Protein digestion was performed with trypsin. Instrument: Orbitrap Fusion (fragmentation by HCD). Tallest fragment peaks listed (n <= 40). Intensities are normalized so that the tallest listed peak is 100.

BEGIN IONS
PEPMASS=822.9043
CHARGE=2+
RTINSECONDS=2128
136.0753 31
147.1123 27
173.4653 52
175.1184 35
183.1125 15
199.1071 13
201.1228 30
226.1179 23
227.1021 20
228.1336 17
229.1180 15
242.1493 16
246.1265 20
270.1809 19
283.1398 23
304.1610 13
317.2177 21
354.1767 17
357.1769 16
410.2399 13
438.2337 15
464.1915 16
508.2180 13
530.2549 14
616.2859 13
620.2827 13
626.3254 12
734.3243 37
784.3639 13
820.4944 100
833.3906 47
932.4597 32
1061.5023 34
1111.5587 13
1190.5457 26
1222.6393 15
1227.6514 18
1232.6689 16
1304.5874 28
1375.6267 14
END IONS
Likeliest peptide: VGLANEEVVNGVC(cam)ER
Probability correct: 99%
Chemical formula: C67H113N21O25S; Theoretical neutral mass: 1643.7937 Da; Matched intensity: 37%; Bonds covered: 11 of 14
Assignments: y1 at 175.1184; int(GLA) at 242.1493; b3 at 270.1809; y2 at 304.1610; b5-NH3 at 438.2337; y3 at 464.1915; y5 at 620.2827; y6 at 734.3243; y7 at 833.3906; y8 at 932.4597; y9 at 1061.5023; y10 at 1190.5457; y11 at 1304.5874; y12 at 1375.6267